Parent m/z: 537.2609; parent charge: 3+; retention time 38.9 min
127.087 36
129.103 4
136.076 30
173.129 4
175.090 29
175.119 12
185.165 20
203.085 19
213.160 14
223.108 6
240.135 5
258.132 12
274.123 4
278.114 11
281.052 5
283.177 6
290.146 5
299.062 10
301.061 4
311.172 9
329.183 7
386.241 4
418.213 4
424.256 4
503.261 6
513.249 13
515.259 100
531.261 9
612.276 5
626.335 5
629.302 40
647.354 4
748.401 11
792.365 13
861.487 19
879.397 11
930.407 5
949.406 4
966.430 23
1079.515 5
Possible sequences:
#1 AMAGSIISSYNPQDR [very high, 99%]
Modifications: none | Formula: C67H108N20O24S | Calculated mass: 1608.7566 Da | Share of listed intensity explained: 66% | Organism: Homo sapiens | Measured neutral mass: 1608.761 Da | Stretches of unproven order: A1-M2, G4-I6, P12-Q13
Peak annotations:
- 136.076: Y immonium
- 175.090: a2
- 175.119: y1
- 203.085: b2
- 258.132: y4^2
- 274.123: b3
- 278.114: int YN
- 290.146: y2
- 329.183: int AGSI
- 513.249: b6-18
- 515.259: y4
- 531.261: b6
- 612.276: y5-17
- 626.335: b7-18
- 629.302: y5
- 792.365: y6
- 879.397: y7
- 949.406: y8-17
- 966.430: y8
- 1079.515: y9

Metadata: The sample originates from Homo sapiens. Proteolysis was carried out with trypsin. The experiment used HCD for fragmentation.